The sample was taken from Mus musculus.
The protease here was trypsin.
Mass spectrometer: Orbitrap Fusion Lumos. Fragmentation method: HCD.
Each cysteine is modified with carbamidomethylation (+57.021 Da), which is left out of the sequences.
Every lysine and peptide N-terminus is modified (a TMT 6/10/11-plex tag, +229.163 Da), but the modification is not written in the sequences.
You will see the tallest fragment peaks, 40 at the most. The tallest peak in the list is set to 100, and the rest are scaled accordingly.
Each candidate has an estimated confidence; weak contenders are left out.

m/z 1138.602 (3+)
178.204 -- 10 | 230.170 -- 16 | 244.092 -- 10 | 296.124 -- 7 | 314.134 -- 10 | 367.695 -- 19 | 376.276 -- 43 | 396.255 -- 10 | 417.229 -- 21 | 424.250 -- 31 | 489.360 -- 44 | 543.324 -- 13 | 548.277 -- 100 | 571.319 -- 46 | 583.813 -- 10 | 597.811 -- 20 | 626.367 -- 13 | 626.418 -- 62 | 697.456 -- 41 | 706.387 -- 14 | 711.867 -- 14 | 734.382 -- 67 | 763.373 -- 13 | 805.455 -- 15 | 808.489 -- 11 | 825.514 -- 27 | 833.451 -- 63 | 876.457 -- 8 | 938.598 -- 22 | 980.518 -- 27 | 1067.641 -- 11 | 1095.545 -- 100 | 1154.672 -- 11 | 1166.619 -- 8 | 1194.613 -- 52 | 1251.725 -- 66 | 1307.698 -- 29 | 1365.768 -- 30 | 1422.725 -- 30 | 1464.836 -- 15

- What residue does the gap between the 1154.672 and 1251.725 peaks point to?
  The peaks are 97.053 apart, matching proline (P) with residue mass 97.053.

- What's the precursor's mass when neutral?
  3412.784 Da = 3 × (m/z − 1.00728).

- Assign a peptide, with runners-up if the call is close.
  1. GHFYVFDVLDQDGNIVNPSEIQAHLK (99%)

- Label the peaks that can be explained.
  230.170 whole tag, 244.092 internal-DQ, 296.124 internal-PSE-H2O, 314.134 internal-PSE, 367.695 b4^2, 376.276 y1, 396.255 a2, 417.229 b5^2, 424.250 b2, 489.360 y2, 543.324 a3, 548.277 b7^2, 571.319 b3, 597.811 b8^2, 626.367 y9^2, 626.418 y3, 697.456 y4, 706.387 a4, 711.867 b10^2, 734.382 b4, 805.455 a5, 808.489 y5-NH3, 825.514 y5, 833.451 b5, 938.598 y6, 980.518 b6, 1067.641 y7, 1095.545 b7, 1154.672 y8, 1166.619 a8, 1194.613 b8, 1251.725 y9, 1307.698 b9, 1365.768 y10, 1422.725 b10, 1464.836 y11

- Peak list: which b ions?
  b2, b3, b4, b5, b6, b7, b8, b9 and b10.

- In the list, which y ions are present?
  y1, y2, y3, y4, y5, y6, y7, y8, y9, y10 and y11.

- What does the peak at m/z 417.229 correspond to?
  m/z 417.229 = b5^2; the first 5 residues (GHFYV), charge 2+.